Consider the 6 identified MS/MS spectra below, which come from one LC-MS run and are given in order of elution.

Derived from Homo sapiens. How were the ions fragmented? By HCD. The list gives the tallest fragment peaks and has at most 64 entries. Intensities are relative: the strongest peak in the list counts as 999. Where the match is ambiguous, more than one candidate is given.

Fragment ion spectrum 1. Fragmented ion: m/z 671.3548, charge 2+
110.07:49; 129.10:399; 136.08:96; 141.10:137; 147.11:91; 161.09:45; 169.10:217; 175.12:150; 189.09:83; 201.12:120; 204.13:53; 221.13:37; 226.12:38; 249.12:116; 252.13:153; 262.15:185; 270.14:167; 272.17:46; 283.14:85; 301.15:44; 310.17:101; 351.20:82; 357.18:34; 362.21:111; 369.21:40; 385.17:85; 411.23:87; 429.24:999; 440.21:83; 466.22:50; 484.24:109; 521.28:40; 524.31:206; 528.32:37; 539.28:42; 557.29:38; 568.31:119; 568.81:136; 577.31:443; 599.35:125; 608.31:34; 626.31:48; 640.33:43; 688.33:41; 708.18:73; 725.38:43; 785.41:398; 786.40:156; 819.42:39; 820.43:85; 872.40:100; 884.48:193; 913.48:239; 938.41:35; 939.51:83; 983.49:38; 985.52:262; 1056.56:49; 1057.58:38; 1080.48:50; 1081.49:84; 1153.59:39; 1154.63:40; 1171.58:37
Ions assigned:
147.11  y1
204.13  y2
429.24  y5
528.32  y6
599.35  y7
785.41  y9
884.48  y10
985.52  y11
1056.56  y12
577.31  y13++
189.09  b2
357.18  b4
557.29  b6
129.10  y1-H2O
568.31  y13-H2O++
440.21  b5-H2O
539.28  b6-H2O
161.09  a2
141.10  internal PA-CO
169.10  internal PA
201.12  internal TV
226.12  internal PGA
252.13  internal PAT-H2O
270.14  internal PAT
283.14  internal PGAG
369.21  internal PATV
484.24  internal PATVD
568.81  y13-H2O++ isotope
Peptide call: TSPATVDAAVPGAGK [high, 99%]

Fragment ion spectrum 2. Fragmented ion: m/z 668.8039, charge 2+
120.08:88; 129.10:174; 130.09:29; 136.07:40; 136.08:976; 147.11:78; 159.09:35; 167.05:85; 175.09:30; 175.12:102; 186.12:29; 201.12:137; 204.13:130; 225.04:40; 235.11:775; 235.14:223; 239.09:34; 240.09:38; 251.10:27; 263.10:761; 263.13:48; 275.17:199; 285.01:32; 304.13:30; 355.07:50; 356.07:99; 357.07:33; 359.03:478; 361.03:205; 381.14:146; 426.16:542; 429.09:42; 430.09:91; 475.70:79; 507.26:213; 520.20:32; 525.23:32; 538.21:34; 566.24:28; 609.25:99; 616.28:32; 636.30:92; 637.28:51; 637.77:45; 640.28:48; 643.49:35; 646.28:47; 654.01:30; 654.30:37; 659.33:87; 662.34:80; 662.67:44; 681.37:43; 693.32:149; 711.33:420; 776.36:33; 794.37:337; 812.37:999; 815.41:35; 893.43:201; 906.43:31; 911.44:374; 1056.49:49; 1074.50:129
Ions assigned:
147.11  y1
204.13  y2
275.17  y3
654.30  y6
711.33  y7
812.37  y8
911.44  y9
1074.50  y10
263.10  b2
426.16  b3
525.23  b4
129.10  y1-H2O
130.09  y1-NH3
186.12  y2-H2O
507.26  y5-H2O
636.30  y6-H2O
637.28  y6-NH3
693.32  y7-H2O
794.37  y8-H2O
893.43  y9-H2O
1056.49  y10-H2O
235.11  a2
201.12  internal VT
251.10  internal SY
120.08  imm F
136.08  imm Y
Peptide call: DFYVTGESYAGK [high, 99%]

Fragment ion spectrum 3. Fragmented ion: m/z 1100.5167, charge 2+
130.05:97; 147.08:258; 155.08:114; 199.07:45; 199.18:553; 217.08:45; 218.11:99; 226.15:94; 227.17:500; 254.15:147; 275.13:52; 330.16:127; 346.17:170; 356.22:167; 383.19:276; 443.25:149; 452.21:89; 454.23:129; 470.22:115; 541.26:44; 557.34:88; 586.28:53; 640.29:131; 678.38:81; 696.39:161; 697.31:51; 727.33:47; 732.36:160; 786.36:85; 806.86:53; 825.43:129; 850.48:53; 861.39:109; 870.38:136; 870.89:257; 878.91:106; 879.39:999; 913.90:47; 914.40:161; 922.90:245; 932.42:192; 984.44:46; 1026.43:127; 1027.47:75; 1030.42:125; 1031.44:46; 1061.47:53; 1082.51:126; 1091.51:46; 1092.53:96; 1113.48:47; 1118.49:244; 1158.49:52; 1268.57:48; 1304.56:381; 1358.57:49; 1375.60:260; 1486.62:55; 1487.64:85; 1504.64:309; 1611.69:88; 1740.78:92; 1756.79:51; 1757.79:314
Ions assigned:
147.08  y1
218.11  y2
275.13  y3
346.17  y4
732.36  y7
861.39  y8
932.42  y9
1061.47  y10
1118.49  y11
1304.56  y13
1375.60  y14
1504.64  y15
1757.79  y18
879.39  y18++
922.90  y19++
227.17  b2
356.22  b3
443.25  b4
696.39  b7
825.43  b8
1027.47  b21++
130.05  y1-NH3
1358.57  y14-NH3
1486.62  y15-H2O
870.38  y18-H2O++
870.89  y18-NH3++
913.90  y19-H2O++
914.40  y19-NH3++
678.38  b7-H2O
199.18  a2
1091.51  precursor-H2O++
155.08  internal PG
199.07  internal ES-H2O
217.08  internal ES
254.15  internal PGV
330.16  internal LES
383.19  internal PGVE
454.23  internal PGVEA
Peptide call: LLESPGVEAGEGEAEKEEAGAQ [high, 99%]

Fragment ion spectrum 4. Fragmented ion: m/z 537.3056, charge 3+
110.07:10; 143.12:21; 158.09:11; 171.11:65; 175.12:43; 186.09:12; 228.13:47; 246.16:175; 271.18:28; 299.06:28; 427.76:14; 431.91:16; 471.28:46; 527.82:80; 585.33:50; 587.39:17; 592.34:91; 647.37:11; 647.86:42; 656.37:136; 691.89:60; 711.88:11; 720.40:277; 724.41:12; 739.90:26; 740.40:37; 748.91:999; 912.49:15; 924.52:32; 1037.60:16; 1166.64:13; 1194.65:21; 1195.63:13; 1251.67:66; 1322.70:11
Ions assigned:
175.12  y1
246.16  y2
585.33  y5
427.76  y7++
471.28  y8++
527.82  y9++
592.34  y10++
656.37  y11++
691.89  y12++
720.40  y13++
748.91  y14++
171.11  b2
228.13  b3
158.09  y1-NH3
724.41  y6-NH3
924.52  y8-NH3
1037.60  y9-NH3
1166.64  y10-NH3
647.37  y11-H2O++
647.86  y11-NH3++
711.88  y13-NH3++
739.90  y14-H2O++
740.40  y14-NH3++
143.12  a2
186.09  internal GGA
Peptide call: IGGAQELSLRPLEAR [high, 99%]

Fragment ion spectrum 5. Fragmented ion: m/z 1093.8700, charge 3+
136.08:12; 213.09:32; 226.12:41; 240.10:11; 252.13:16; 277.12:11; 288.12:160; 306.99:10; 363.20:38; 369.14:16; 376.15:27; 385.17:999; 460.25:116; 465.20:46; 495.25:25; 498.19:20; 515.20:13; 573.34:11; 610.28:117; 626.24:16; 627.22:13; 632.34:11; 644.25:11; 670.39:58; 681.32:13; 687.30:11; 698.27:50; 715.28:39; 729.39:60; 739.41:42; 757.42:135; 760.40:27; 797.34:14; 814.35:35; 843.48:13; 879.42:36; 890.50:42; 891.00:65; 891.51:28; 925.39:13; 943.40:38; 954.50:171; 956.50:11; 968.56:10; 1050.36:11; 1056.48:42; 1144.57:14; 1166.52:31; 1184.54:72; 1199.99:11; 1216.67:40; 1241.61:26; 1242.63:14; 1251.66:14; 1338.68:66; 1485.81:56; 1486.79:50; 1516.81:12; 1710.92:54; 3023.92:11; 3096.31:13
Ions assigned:
288.12  y3
385.17  y4
610.28  y6
681.32  y7
879.42  y9
1144.57  y12
1241.61  y13
1338.68  y14
515.20  b4
644.25  b5
715.28  b6
814.35  b7
943.40  b8
1056.48  b9
1184.54  b10
240.10  b2-NH3
369.14  b3-NH3
498.19  b4-NH3
626.24  b5-H2O
627.22  b5-NH3
698.27  b6-NH3
797.34  b7-NH3
925.39  b8-H2O
1166.52  b10-H2O
226.12  internal QP
252.13  internal PPG
363.20  internal PPPA
460.25  internal PPPPA
495.25  internal PTAPQ
573.34  internal PPPAPL
Peptide call: QQEEEAVELQPPPPAPLSPPPPAPTAPQPPGD as its M+1 isotope [fairly high, 90%]

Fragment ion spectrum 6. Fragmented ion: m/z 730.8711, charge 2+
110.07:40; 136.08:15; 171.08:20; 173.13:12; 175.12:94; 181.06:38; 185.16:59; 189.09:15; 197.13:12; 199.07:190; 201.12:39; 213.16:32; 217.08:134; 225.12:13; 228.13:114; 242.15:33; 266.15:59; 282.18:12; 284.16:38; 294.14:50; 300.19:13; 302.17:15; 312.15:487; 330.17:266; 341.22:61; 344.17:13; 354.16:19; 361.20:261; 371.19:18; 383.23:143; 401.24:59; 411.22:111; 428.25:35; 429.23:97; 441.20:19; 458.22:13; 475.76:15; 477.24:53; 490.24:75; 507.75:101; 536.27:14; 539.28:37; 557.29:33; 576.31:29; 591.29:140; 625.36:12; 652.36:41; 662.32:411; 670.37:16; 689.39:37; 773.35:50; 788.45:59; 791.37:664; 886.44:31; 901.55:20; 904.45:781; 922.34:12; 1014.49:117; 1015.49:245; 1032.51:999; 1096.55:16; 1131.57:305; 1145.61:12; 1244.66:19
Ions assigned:
175.12  y1
361.20  y2
490.24  y3
591.29  y4
662.32  y5
791.37  y6
904.45  y7
1032.51  y8
1131.57  y9
1244.66  y10
217.08  b2
330.17  b3
429.23  b4
557.29  b5
344.17  y2-NH3
773.35  y6-H2O
886.44  y7-H2O
1014.49  y8-H2O
1015.49  y8-NH3
507.75  y8-H2O++
199.07  b2-H2O
312.15  b3-H2O
411.22  b4-H2O
539.28  b5-H2O
652.36  b6-H2O
189.09  a2
302.17  a3
401.24  a4
173.13  internal SL-CO
185.16  internal LV-CO
201.12  internal SL
213.16  internal LV
228.13  internal VQ
242.15  internal QL
282.18  internal SLV-H2O
300.19  internal SLV
341.22  internal LVQ
371.19  internal QLE
428.25  internal SLVQ
Peptide call: Q[+0.9840]SLVQLEATEWR [high, 99%]